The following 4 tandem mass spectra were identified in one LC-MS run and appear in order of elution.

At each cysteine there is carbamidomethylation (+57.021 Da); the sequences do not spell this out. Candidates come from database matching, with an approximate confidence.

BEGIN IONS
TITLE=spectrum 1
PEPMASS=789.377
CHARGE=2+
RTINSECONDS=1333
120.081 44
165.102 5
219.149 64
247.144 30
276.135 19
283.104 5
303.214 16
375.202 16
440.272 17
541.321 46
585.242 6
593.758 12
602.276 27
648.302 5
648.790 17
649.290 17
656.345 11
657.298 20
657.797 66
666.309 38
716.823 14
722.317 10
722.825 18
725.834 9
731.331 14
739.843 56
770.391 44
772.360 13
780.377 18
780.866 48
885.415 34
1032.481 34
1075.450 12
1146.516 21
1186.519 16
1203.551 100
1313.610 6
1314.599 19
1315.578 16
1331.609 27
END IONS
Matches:
1. VFQGNFDNDTHRK, very strong
Mods: none | Calculated mass: 1576.7383 Da | Species: Homo sapiens
Interpreted peaks:
mz,ion
120.081,immonium F
219.149,a2+
247.144,b2+
276.135,internal FQ
303.214,y2+
375.202,b3+
440.272,y3+
541.321,y4+
593.758,y10-NH3++
602.276,y10++
656.345,y5+
657.298,y11-H2O++
657.797,y11-NH3++
666.309,y11++
731.331,y12-NH3++
739.843,y12++
770.391,y6+
780.377,precursor-H2O++
780.866,precursor-NH3++
885.415,y7+
1032.481,y8+
1186.519,y10-NH3+
1203.551,y10+
1313.610,y11-H2O+
1331.609,y11+

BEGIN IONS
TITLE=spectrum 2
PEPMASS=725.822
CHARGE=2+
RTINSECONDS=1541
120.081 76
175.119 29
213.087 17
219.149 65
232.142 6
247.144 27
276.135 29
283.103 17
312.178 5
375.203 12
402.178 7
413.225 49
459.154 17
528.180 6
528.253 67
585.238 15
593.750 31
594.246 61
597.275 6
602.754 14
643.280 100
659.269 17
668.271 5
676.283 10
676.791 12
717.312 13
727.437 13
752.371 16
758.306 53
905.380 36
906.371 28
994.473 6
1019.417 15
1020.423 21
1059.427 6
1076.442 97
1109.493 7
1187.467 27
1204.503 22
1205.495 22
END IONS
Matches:
1. VFQGNFDN(+0.98)DTHR, very strong
Mods: deamidation on N8 | Calculated mass: 1449.6273 Da | Species: Homo sapiens
Interpreted peaks:
mz,ion
120.081,immonium F
175.119,y1+
219.149,a2+
247.144,b2+
276.135,internal FQ
312.178,y2+
375.203,b3+
413.225,y3+
528.253,y4+
593.750,y10-H2O++
594.246,y10-NH3++
602.754,y10++
643.280,y5+
676.283,y11++
676.791,y11++ 13C
717.312,precursor-NH3++
758.306,y6+
905.380,y7+
906.371,b8-NH3+
1019.417,y8+
1076.442,y9+
1187.467,y10-NH3+
1204.503,y10+

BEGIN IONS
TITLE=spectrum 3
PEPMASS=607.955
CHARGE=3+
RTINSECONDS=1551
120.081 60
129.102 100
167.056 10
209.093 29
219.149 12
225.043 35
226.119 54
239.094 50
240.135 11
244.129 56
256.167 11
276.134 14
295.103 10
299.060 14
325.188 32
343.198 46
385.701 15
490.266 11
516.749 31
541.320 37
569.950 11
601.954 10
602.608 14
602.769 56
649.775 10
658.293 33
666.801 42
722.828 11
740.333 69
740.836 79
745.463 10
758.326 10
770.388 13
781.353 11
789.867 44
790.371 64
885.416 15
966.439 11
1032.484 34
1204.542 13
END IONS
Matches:
1. DKVFQGN(+0.98)FDNDTHRK, very strong
Mods: deamidation on N7 | Calculated mass: 1820.8442 Da | Species: Homo sapiens
Interpreted peaks:
mz,ion
120.081,immonium F
129.102,y1-H2O+
226.119,b2-H2O+
244.129,b2+
276.134,internal FQ
325.188,b3-H2O+
343.198,b3+
385.701,y6++
490.266,b4+
516.749,y8++
541.320,y4+
601.954,precursor-H2O+++
602.769,y10++
658.293,y11-NH3++
666.801,y11++
740.333,y12++
740.836,y12++ 13C
770.388,y6+
781.353,y13-NH3++
789.867,y13++
790.371,b7+
885.416,y7+
1032.484,y8+
1204.542,y10+

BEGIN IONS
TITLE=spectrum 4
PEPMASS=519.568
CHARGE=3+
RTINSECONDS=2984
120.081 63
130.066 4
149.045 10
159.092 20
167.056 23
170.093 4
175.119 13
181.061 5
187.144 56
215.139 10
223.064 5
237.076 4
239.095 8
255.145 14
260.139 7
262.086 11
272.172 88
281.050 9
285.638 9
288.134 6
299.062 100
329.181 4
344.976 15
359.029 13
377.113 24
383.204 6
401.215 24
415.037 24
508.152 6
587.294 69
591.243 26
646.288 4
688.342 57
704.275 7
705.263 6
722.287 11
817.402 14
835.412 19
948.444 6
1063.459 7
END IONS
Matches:
1. TLNM(+15.99)DMFTWEPR, strong
2. TLNMDM(+15.99)FTWEPR, very weak
Mods: oxidation on M4 | Calculated mass: 1555.6799 Da | Species: Homo sapiens
Interpreted peaks (first sequence):
mz,ion
120.081,immonium F
159.092,immonium W
175.119,y1+
187.144,a2+
215.139,b2+
255.145,y2-NH3+
260.139,internal TW-CO
262.086,internal NM(+15.99)
272.172,y2+
285.638,y4-NH3++
288.134,internal TW
329.181,b3+
377.113,internal NM(+15.99)D
383.204,y3-H2O+
401.215,y3+
508.152,internal NM(+15.99)DM
587.294,y4+
591.243,b5+
688.342,y5+
704.275,b6-H2O+
705.263,b6-NH3+
722.287,b6+
817.402,y6-H2O+
835.412,y6+
948.444,y7-H2O+
1063.459,y8-H2O+

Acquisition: Origin (species): Homo sapiens. Digestion: trypsin. Fragmentation: HCD.